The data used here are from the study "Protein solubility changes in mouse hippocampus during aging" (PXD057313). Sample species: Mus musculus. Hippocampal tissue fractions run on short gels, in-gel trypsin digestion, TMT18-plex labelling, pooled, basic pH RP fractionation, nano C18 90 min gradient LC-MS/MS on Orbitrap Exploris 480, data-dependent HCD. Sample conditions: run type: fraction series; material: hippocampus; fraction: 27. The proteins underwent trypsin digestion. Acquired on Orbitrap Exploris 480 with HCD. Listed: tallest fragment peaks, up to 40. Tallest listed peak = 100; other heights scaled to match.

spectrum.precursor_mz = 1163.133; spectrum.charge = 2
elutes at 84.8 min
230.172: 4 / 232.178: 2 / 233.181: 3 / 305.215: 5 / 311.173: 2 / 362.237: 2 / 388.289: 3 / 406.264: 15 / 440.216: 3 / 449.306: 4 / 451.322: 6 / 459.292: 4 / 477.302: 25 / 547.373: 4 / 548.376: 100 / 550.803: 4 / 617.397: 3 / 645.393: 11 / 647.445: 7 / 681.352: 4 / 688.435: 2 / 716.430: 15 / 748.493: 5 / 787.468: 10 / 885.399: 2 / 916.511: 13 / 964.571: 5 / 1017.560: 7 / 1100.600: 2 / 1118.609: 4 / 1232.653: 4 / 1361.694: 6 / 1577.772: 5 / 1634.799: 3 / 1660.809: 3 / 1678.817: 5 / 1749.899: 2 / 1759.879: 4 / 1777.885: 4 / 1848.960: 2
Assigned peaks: 305.215 -> cleaved tag; 311.173 -> int. APAA; 406.264 -> b1; 440.216 -> int. PAAAE; 449.306 -> a2; 451.322 -> y1; 459.292 -> b2-H2O; 477.302 -> b2; 548.376 -> y2; 617.397 -> a4; 645.393 -> b4; 647.445 -> y3; 688.435 -> a5; 716.430 -> b5; 748.493 -> y4; 787.468 -> b6; 916.511 -> b7; 964.571 -> y6; 1017.560 -> b8; 1100.600 -> b9-H2O; 1118.609 -> b9; 1232.653 -> b10; 1361.694 -> b11; 1577.772 -> b13; 1660.809 -> b14-H2O; 1678.817 -> b14; 1749.899 -> a15; 1759.879 -> b15-H2O; 1777.885 -> b15; 1848.960 -> y15
Assignment: (tmtpro)-TAPAAAETTNESETVPK(tmtpro) (secure)
PTMs: a TMTpro tag on the N-terminus and a TMTpro tag on K17 | Monoisotopic mass: 2324.2357 Da | Matched intensity: 90% | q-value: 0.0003 | Precursor neutral mass: 2324.251 Da